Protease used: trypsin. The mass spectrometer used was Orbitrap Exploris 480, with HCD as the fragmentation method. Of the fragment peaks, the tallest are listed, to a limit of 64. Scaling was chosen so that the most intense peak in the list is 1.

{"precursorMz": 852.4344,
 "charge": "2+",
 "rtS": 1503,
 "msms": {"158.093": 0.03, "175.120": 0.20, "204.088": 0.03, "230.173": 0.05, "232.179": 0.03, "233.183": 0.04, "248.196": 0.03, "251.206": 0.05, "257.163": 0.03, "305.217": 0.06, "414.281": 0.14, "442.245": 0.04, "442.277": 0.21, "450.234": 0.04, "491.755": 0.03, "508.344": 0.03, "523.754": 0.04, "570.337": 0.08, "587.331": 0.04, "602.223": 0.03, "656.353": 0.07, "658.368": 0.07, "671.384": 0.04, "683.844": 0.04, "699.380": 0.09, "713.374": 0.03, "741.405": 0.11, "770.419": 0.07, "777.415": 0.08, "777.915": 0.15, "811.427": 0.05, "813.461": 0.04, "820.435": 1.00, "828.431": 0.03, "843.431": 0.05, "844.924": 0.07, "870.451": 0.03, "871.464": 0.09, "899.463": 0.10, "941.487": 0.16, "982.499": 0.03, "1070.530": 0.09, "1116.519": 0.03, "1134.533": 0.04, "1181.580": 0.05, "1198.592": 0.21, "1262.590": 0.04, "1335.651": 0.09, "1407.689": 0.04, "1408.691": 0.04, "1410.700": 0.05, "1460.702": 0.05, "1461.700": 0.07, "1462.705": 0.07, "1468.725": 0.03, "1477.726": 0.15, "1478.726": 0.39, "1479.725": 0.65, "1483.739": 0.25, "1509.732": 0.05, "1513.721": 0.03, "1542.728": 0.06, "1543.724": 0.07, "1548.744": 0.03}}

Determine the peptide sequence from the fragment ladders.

The precursor sits at m/z 852.4344 with charge 2+, so the neutral mass is 1702.854 Da.

Series: y; read from: C-terminus; start: water plus a proton (19.018):
y1 175.120: +156.102 = R
y 587.331: +412.211 = an unassigned stretch
y 658.368: +71.037 = A
y 1134.533: +476.165 = an unassigned stretch
y 1262.590: +128.057 = Q
The last y ion falls 441.27 short of MH+, which corresponds to H with the terminal +304.21

b-ion ladder, read starting at the N-terminus, from a single proton (1.007):
b1 442.277: +441.270 = H with the terminal +304.21
b2 570.337: +128.060 = Q
b3 699.380: +129.043 = E
b4 770.419: +71.039 = A
b5 899.463: +129.044 = E

Between the cleavages of b 899.463 and y 658.368, by the precursor mass: 147.04 = M(+15.99)

Partial sequence: [+304.2071]-HQEAEM[+15.9949]A[gap 412.211]R.

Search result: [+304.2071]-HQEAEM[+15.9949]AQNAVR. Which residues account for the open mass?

412.211: QNAV, 412.207 by calculation
Total: 1702.838 Da calculated, 1702.854 Da from the precursor.

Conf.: 0.99
Peak labels:
| m/z | ion |
|---|---|
| 158.093 | y1-NH3 |
| 175.120 | y1 |
| 257.163 | y2-NH3 |
| 305.217 | whole tag |
| 414.281 | a1 |
| 442.245 | y4-NH3 |
| 442.277 | b1 |
| 523.754 | b6++ |
| 570.337 | b2 |
| 587.331 | y5 |
| 658.368 | y6 |
| 671.384 | a3 |
| 699.380 | b3 |
| 741.405 | y7-CH4SO |
| 770.419 | b4 |
| 820.435 | precursor-CH4SO++ |
| 843.431 | precursor-H2O++ |
| 870.451 | y8-CH4SO |
| 871.464 | a5 |
| 899.463 | b5 |
| 941.487 | y9-CH4SO |
| 982.499 | b6-CH4SO |
| 1070.530 | y10-CH4SO |
| 1116.519 | y10-H2O |
| 1134.533 | y10 |
| 1198.592 | y11-CH4SO |
| 1262.590 | y11 |